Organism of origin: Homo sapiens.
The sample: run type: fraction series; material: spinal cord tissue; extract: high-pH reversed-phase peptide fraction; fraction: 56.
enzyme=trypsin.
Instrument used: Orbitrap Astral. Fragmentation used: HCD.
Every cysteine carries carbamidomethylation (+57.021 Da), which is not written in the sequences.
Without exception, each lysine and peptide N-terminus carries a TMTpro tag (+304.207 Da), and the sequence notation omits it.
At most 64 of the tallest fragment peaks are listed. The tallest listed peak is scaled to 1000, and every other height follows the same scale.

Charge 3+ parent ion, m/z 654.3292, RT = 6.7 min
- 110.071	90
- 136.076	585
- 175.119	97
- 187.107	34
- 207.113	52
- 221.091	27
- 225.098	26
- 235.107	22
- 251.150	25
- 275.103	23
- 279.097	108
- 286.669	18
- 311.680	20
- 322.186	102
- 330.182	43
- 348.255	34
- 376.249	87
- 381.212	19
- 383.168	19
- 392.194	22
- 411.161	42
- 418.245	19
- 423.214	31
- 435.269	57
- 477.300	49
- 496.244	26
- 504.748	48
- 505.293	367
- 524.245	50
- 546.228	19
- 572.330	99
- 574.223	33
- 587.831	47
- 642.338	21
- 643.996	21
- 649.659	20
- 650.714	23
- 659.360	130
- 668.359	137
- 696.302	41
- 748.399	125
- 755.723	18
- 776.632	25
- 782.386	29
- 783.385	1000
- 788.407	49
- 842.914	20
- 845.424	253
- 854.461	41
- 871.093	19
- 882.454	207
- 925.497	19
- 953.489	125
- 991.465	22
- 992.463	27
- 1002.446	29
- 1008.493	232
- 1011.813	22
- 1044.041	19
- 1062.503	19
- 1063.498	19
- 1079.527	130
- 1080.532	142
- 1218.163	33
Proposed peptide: AEYDVAYGESHLFR, 0.99
Modified residues: only the fixed ones
Monoisotopic mass: 1959.9651 Da
Share of listed intensity explained: 85%
Cleavages seen: 13 of 13
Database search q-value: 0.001
Protein match: Collagen alpha-1(VI) chain (COL6A1, P12109)
Position in protein: 992-1005
Taxon: Homo sapiens
Observed mass: 1959.966 Da
Cleavage: one end was not made by the enzyme
Order taken from the database: none
Assignments:
mz,ion
783.385,b4+
136.076,Y immonium
505.293,b2+
845.424,y7+
1008.493,y8+
882.454,b5+
1080.532,y9+ isotope
668.359,b3+
1079.527,y9+
659.360,y5+
953.489,b6+
279.097,int(YD)
322.186,y2+
572.330,y4+
175.119,y1+
110.071,H immonium
376.249,b1+
435.269,y3+
207.113,int(AY-CO)
477.300,a2+
788.407,y6+
504.748,y8++
330.182,y5++
411.161,int(GESH)
854.461,a5+
348.255,a1+
423.214,y7++
221.091,int(YG)
225.098,int(SH)
251.150,int(HL)
235.107,int(AY)
991.465,y8-NH3+
642.338,y5-NH3+
418.245,y3-NH3+
1063.498,y9-NH3+ isotope
1062.503,y9-NH3+
925.497,a6+
286.669,y4++